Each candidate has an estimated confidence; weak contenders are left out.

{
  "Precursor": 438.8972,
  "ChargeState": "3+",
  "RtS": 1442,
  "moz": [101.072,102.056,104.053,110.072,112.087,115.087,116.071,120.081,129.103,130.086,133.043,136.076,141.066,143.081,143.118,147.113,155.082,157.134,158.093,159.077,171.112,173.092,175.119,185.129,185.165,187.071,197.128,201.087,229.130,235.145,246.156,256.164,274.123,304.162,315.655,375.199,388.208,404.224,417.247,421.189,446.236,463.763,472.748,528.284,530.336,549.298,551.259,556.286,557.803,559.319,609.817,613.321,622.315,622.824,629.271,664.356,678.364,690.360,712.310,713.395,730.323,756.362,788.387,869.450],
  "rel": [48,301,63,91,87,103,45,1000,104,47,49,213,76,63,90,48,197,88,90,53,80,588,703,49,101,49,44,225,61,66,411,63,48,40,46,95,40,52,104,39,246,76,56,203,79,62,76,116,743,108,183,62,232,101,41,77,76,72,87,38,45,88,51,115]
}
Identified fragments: 175.119 = y1 +R, 246.156 = y2 +A, 375.199 = y3 +E, 446.236 = y4 +A, 559.319 = y5 +L, 788.387 = y7 +ND, 472.748 = y8^2 +R, 557.803 = y10^2 +GI, 201.087 = b2 +AE, 756.362 = b7, 869.450 = b8 +L, 158.093 = y1-17, 229.130 = y2-17, 613.321 = y11-18^2, 173.092 = a2, 143.118 = GI-28 internal, 157.134 = LA-28 internal, 159.077 = EG-28 internal, 171.112 = GI internal, 185.129 = LA internal, 187.071 = EG internal, 102.056 = Imm-E, 112.087 = Imm-R-17
Best match: AEGIRNDLAEAR, probability 99%
Modifications: none | Elemental formula: C53H91N19O20 | Precursor error: +0.8 ppm | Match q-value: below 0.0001 | Source protein: ATP synthase subunit b (atpF, A1B616) | Observed mass: 1313.670 Da

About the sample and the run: Sample organism: Paracoccus denitrificans PD1222. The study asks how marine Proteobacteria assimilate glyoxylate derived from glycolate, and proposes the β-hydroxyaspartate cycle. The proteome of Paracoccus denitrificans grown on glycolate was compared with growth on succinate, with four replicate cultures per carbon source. Recorded for this sample: strain: PD1222; material: cells; time: mid-exponential phase; extract: SDS lysate, tryptic peptides (SP3). The peptides result from digestion with trypsin. Note that the instrument was Q Exactive.